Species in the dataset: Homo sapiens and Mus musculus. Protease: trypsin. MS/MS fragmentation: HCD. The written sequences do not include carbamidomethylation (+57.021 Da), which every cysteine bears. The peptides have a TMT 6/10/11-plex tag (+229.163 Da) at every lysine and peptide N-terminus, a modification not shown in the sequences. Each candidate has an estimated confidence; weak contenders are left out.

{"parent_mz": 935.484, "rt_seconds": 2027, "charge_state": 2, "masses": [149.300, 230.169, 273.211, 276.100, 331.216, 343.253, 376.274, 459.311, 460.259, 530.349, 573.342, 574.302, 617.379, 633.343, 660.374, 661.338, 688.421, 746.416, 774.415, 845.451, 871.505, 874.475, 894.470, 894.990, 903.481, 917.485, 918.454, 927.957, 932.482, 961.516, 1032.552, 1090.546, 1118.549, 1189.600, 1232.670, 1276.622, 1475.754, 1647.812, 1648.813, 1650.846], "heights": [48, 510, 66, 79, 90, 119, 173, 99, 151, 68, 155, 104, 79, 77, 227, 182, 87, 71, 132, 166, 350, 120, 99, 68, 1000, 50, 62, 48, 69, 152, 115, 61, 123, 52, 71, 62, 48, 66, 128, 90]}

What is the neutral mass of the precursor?
Mass (neutral) 1868.953 Da, computed as (m/z − 1.00728) × 2.

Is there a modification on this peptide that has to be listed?
Yes - oxidation on M13.

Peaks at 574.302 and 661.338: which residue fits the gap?
The difference is 87.036, which corresponds to serine (S), residue mass 87.032.

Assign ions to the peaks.
376.27  y1
331.22  b1
460.26  b2
574.30  b3
661.34  b4
774.42  b5
845.45  b6
932.48  b7
1118.55  b9
1189.60  b10
1276.62  b11
459.31  y2-CH4SO
530.35  y3-CH4SO
617.38  y4-CH4SO
688.42  y5-CH4SO
874.48  y7-CH4SO
961.52  y8-CH4SO
1032.55  y9-CH4SO
1232.67  y11-CH4SO
1475.75  y13-CH4SO
1090.55  a9
903.48  parent-CH4SO²⁺
230.17  whole tag

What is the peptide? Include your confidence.
TENSLASGEASAM(ox)K
Match confidence: firm, 99%
Lower-ranked matches: nothing close

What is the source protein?
Spliceosome associated factor 3, U4/U6 recycling protein (Sart3, Q9JLI8, Mus musculus), residues 648 to 661.

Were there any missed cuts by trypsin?
None were missed.

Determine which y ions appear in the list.
y1.

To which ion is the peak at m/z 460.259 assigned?
At m/z 460.259: b2, corresponding to the first 2 residues (TE), charge 1+.